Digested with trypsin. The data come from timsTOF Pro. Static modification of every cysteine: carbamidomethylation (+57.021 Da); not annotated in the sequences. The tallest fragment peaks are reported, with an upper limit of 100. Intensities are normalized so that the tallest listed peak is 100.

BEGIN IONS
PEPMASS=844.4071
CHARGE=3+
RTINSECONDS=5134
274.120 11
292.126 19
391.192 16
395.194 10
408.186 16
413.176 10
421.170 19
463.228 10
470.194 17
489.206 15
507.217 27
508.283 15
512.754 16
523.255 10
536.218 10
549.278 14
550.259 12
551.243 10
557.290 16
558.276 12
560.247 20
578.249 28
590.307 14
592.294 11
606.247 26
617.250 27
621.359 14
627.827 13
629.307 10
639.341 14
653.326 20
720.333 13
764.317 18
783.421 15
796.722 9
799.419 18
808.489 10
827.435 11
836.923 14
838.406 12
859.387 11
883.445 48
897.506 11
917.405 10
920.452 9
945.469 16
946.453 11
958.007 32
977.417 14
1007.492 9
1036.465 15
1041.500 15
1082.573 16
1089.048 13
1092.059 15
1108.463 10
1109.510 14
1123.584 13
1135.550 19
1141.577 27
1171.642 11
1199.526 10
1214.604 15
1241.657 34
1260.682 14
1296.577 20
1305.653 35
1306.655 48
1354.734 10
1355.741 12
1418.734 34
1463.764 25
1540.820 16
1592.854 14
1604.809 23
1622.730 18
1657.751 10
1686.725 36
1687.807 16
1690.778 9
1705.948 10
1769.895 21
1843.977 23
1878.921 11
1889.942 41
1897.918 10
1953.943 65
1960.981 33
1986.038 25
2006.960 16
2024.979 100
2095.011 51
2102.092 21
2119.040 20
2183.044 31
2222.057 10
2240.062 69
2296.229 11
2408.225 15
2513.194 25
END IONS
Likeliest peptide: SGFGSAAGEYWLGLETM[Oxidation]HLLTM[Oxidation]K
Estimated confidence: 99%
Modified residues: oxidation on M17 and oxidation on M22
Molecular formula: C113H171N27O35S2
Monoisotopic mass: 2530.1872 Da
Mass error: +4.8 ppm
Intensity explained: 44%
Backbone bonds with an ion: 12 of 22
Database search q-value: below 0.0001
Measured neutral mass: 2530.199 Da
Order not fixed by the main ion series: S1-F3, S5-A6, G8-E9, G13-L14, E15-H18, T21-K23
Ions assigned:
* 274.12 = b3-18
* 292.13 = b3
* 395.19 = y3
* 421.17 = int. AGEY
* 489.21 = b6-18
* 507.22 = b6
* 508.28 = y4
* 550.26 = a7
* 560.25 = b7-18
* 578.25 = b7
* 621.36 = y5
* 653.33 = y11^2+
* 764.32 = b9
* 838.41 = prec-18^3+
* 1135.55 = y9
* 1241.66 = y11-64
* 1305.65 = y11
* 1306.66 = y11 13C
* 1354.73 = y12-64
* 1355.74 = y12-64 13C
* 1418.73 = y12
* 1540.82 = y13-64
* 1604.81 = y13
* 1878.92 = y15-18
* 1889.94 = y16-64
* 1953.94 = y16
* 1960.98 = y17-64
* 2006.96 = y17-18
* 2024.98 = y17
* 2119.04 = y19-64
* 2183.04 = y19
* 2222.06 = y20-18
* 2240.06 = y20